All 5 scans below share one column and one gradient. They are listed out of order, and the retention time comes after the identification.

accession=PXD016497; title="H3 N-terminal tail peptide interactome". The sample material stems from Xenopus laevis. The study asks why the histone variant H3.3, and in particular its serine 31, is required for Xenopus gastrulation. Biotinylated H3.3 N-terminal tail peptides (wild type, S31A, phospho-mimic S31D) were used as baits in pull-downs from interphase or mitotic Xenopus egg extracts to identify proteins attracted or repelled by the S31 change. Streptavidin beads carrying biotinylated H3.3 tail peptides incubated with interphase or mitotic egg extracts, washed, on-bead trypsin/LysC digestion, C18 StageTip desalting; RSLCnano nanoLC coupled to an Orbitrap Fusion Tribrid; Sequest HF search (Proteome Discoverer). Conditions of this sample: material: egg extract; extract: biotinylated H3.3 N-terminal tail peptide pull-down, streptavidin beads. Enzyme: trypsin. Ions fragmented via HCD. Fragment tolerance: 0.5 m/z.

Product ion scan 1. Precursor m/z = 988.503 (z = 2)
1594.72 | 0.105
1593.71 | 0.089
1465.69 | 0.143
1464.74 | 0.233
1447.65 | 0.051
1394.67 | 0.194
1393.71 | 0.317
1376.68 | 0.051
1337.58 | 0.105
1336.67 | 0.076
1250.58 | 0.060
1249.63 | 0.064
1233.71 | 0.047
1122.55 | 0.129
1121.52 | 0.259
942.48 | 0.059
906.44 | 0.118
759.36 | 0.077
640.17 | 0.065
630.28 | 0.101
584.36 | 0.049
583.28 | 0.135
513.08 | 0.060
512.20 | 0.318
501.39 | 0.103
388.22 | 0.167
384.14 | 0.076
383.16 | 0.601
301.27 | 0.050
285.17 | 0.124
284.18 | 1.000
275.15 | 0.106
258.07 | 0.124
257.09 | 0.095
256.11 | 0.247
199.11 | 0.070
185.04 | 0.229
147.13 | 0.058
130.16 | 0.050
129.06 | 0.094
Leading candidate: [Acetyl]-AAVVEAGSQSQFEELLQK
Est. probability: 99%
Lower-ranked matches: none found
Marked peaks:
* 129.06 = y1-18
* 147.13 = y1
* 185.04 = b2
* 256.11 = a3
* 258.07 = y2-17
* 275.15 = y2
* 284.18 = b3
* 383.16 = b4
* 384.14 = b4 iso1
* 388.22 = y3
* 501.39 = y4
* 512.20 = b5
* 513.08 = b5 iso1
* 583.28 = b6
* 584.36 = b6 iso1
* 630.28 = y5
* 640.17 = b7
* 759.36 = y6
* 906.44 = y7
* 942.48 = b10
* 1121.52 = y9
* 1122.55 = y9 iso1
* 1249.63 = y10
* 1250.58 = y10 iso1
* 1336.67 = y11
* 1376.68 = y12-17
* 1393.71 = y12
* 1394.67 = y12 iso1
* 1464.74 = y13
* 1465.69 = y13 iso1
* 1593.71 = y14
* 1594.72 = y14 iso1
Retention time: 100.8 min

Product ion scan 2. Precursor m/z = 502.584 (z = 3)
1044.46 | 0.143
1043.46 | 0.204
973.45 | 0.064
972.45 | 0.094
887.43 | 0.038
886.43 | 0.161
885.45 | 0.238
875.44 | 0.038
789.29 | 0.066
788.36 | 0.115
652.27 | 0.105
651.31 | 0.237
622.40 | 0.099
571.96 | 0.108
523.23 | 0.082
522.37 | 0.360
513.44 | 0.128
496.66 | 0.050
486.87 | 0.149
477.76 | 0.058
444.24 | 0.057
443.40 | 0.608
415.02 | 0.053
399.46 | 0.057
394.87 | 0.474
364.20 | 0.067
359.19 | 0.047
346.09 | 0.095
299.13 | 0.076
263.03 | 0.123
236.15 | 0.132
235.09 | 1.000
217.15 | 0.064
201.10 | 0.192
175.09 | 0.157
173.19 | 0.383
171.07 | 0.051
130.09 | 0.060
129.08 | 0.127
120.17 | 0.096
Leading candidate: DFTVASPHEFVTR
Est. probability: 99%
Lower-ranked matches: none found
Marked peaks:
* 120.17 = immonium F
* 175.09 = y1
* 235.09 = a2
* 263.03 = b2
* 346.09 = b3-18
* 364.20 = b3
* 394.87 = y6(2+)
* 443.40 = y7(2+)
* 477.76 = y8-18(2+)
* 486.87 = y8(2+)
* 496.66 = precursor-18(3+)
* 513.44 = y9-18(2+)
* 522.37 = y9(2+) or y4
* 571.96 = y10(2+)
* 622.40 = y11(2+)
* 651.31 = y5
* 652.27 = y5 iso1
* 788.36 = y6
* 789.29 = y6 iso1
* 885.45 = y7
* 886.43 = y7 iso1
* 972.45 = y8
* 973.45 = y8 iso1
* 1043.46 = y9
* 1044.46 = y9 iso1
Retention time: 47.2 min

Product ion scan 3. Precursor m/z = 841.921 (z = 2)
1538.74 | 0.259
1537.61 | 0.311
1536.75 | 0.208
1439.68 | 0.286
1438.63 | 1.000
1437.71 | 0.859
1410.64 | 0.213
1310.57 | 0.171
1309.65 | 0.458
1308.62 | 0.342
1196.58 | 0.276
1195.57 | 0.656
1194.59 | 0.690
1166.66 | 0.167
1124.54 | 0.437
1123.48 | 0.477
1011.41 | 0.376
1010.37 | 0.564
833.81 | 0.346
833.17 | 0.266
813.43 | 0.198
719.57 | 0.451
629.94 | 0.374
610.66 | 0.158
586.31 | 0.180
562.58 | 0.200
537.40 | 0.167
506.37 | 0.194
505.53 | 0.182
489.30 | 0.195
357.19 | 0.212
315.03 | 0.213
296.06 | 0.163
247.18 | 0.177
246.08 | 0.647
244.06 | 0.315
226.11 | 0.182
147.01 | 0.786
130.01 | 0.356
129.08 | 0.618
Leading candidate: [Gln->pyro-Glu]-QALEGERNELANEVK
Est. probability: 99%
Lower-ranked matches: none found
Marked peaks:
* 129.08 = y1-18
* 147.01 = y1
* 246.08 = y2
* 296.06 = b3
* 357.19 = y3-18
* 489.30 = y4
* 562.58 = b10(2+)
* 629.94 = y11(2+)
* 719.57 = b13(2+)
* 833.17 = precursor-18(2+)
* 833.81 = precursor-17(2+)
* 1010.37 = b9
* 1011.41 = b9 iso1
* 1123.48 = b10
* 1194.59 = b11
* 1195.57 = b11 iso1
* 1308.62 = b12
* 1437.71 = b13
* 1536.75 = b14
Retention time: 42.1 min

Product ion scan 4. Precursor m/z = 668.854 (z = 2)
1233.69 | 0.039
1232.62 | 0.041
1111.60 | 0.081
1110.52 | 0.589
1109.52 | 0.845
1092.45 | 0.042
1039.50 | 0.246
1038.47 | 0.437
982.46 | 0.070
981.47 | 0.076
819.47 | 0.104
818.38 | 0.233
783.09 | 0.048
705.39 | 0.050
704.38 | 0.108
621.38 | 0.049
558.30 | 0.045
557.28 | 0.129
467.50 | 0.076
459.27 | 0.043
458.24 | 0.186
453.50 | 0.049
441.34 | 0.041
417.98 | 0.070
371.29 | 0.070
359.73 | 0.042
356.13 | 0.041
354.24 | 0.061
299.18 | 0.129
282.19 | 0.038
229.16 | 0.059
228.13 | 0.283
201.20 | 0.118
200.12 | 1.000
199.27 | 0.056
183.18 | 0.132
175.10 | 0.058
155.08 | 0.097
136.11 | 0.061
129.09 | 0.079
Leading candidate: NIAGYNFVSPVR
Est. probability: 99%
Lower-ranked matches: none found
Marked peaks:
* 136.11 = immonium Y
* 175.10 = y1
* 200.12 = a2
* 228.13 = b2
* 282.19 = b3-17
* 299.18 = b3
* 354.24 = y3-17
* 356.13 = b4
* 371.29 = y3
* 441.34 = y4-17
* 458.24 = y4
* 459.27 = y4 iso1
* 557.28 = y5
* 558.30 = y5 iso1
* 704.38 = y6
* 705.39 = y6 iso1
* 818.38 = y7
* 819.47 = y7 iso1
* 981.47 = y8
* 1038.47 = y9
* 1039.50 = y9 iso1
* 1092.45 = y10-17
* 1109.52 = y10
* 1110.52 = y10 iso1
Retention time: 56.1 min

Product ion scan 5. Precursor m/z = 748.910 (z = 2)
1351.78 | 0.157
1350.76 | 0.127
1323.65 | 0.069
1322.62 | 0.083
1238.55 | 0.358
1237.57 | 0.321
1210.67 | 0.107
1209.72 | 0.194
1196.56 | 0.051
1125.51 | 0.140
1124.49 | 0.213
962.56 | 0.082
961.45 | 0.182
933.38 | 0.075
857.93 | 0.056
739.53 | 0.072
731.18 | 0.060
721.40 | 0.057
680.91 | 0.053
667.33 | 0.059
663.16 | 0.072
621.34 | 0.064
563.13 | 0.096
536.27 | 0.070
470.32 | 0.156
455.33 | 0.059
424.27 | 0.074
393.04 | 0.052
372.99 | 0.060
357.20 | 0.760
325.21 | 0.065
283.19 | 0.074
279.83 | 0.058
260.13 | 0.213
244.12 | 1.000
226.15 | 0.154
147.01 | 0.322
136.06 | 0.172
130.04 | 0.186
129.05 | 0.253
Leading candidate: ATQVFREEYLLK
Est. probability: 99%
Lower-ranked matches: none found
Marked peaks:
* 129.05 = y1-18
* 136.06 = immonium Y
* 147.01 = y1
* 260.13 = y2
* 283.19 = b3-18
* 536.27 = y4
* 961.45 = b8
* 962.56 = b8 iso1
* 1124.49 = b9
* 1125.51 = b9 iso1
* 1196.56 = y9
* 1237.57 = b10
* 1322.62 = a11
* 1350.76 = b11
Retention time: 40.6 min